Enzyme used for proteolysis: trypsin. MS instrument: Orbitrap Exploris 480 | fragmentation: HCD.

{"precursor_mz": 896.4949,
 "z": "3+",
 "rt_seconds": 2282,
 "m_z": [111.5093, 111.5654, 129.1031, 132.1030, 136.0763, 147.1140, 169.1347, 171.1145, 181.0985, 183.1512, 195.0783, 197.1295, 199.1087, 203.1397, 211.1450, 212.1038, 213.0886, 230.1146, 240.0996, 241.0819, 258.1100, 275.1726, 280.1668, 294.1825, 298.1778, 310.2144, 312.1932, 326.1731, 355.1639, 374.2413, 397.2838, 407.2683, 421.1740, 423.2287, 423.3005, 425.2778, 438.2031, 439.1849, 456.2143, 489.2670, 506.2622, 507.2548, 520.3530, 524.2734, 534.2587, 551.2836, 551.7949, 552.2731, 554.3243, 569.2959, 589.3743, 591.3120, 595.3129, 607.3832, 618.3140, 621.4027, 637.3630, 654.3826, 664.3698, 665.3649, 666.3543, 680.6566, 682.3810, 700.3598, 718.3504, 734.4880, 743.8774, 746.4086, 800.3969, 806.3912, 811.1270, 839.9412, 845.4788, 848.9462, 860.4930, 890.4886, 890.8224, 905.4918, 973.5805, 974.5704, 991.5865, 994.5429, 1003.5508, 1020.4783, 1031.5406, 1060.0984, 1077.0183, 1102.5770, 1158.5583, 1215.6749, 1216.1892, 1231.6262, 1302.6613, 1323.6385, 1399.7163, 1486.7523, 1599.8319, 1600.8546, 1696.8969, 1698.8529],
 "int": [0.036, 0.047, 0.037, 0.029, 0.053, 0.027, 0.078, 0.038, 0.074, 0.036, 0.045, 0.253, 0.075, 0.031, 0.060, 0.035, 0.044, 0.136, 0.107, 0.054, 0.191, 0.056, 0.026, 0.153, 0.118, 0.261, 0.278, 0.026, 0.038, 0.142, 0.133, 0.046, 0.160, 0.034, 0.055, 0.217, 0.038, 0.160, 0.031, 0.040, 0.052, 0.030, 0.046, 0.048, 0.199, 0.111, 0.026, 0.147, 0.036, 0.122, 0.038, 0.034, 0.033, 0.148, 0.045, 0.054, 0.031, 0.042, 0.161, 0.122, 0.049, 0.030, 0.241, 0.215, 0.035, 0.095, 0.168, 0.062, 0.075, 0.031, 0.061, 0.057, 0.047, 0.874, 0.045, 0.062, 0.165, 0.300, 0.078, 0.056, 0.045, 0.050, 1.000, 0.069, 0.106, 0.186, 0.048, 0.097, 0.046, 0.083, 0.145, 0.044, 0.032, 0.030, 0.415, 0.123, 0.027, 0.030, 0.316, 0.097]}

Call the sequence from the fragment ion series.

The 3+ precursor at m/z 896.4949 corresponds to a neutral mass of 2686.463 Da.

The y ions, taken from the C-terminus, build up from water plus a proton (19.018):
y1 147.1140: +128.0962 = K
y? 275.1726: +128.0586 = a gap that fits Q, or A + G (order open)
y? 374.2413: +99.0687 = V
y? 489.2670: +115.0257 = D
y? 618.3140: +129.0470 = E
y? 746.4086: +128.0946 = K
y? 845.4788: +99.0702 = V
y? 1031.5406: +186.0618 = a gap that fits W, or A + D, or E + G (order open)
y? 1102.5770: +71.0364 = A
y? 1231.6262: +129.0492 = E
y? 1302.6613: +71.0351 = A
y? 1399.7163: +97.0550 = P
y? 1486.7523: +87.0360 = S
y? 1599.8319: +113.0796 = L/I
y? 1696.8969: +97.0650 = P
Subtract the last y ion from the whole peptide (MH+): 990.57 = residues not identified by this step

Beginning at a proton (1.007), read the b ions from the N-terminus:
b2 258.1100: +257.1027 = a gap that fits A + W, or E + Q (order open)
b3 355.1639: +97.0539 = P
b4 456.2143: +101.0504 = T
b5 569.2959: +113.0816 = L/I
b6 682.3810: +113.0851 = L/I
b? 991.5865: +309.2055 = residues not identified by this step

Sequence with mass gaps: <257.1027>PTLL<309.2055>PLSPAEA<186.0618>VKEDV<128.0586>K. L is written for L/I.

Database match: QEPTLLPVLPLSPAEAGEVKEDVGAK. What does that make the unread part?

257.1027: QE, 257.101 by calculation
309.2055: PVL, 309.205 by calculation
186.0618: GE, 186.064 by calculation
128.0586: GA, 128.059 by calculation
Its calculated mass is 2686.443 Da, and the precursor gives 2686.463.

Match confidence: 99%
Labelled peaks: y1-H2O 129.1031 | y1 147.1140 | int(PV-CO) 169.1347 | int(PT-CO) 171.1145 | int(PT-H2O) 181.0985 | int(LP-CO) 183.1512 | int(PV) 197.1295 | int(PT) 199.1087 | int(LP) 211.1450 | a2 230.1146 | b2-H2O 240.0996 | b2-NH3 241.0819 | b2 258.1100 | y3 275.1726 | int(PLS-H2O) 280.1668 | int(PTL-H2O) 294.1825 | int(PLS) 298.1778 | int(LPV) 310.2144 | int(PTL) 312.1932 | b3 355.1639 | y4 374.2413 | int(PVLP) 407.2683 | int(LLPV) 423.3005 | int(PTLL) 425.2778 | b4-H2O 438.2031 | b4-NH3 439.1849 | b4 456.2143 | y5 489.2670 | int(PVLPL) 520.3530 | b5-H2O 551.2836 | y11²⁺ 551.7949 | b5-NH3 552.2731 | b5 569.2959 | int(PLSPAE) 595.3129 | int(PVLPLS) 607.3832 | y6 618.3140 | int(PTLLPV) 621.4027 | a6 654.3826 | b6-H2O 664.3698 | b6 682.3810 | y14²⁺ 700.3598 | y15²⁺ 743.8774 | y7 746.4086 | y17-H2O²⁺ 839.9412 | y8 845.4788 | y17²⁺ 848.9462 | b8-H2O 860.4930 | precursor-H2O³⁺ 890.4886 | precursor-NH3³⁺ 890.8224 | y18²⁺ 905.4918 | b9-H2O 973.5805 | b9-NH3 974.5704 | b9 991.5865 | y20-H2O²⁺ 994.5429 | y20²⁺ 1003.5508 | y10 1031.5406 | y21²⁺ 1060.0984 | y11 1102.5770 | y24²⁺ 1215.6749 | y12 1231.6262 | y13 1302.6613 | y14 1399.7163 | y15 1486.7523 | y16 1599.8319 | y17 1696.8969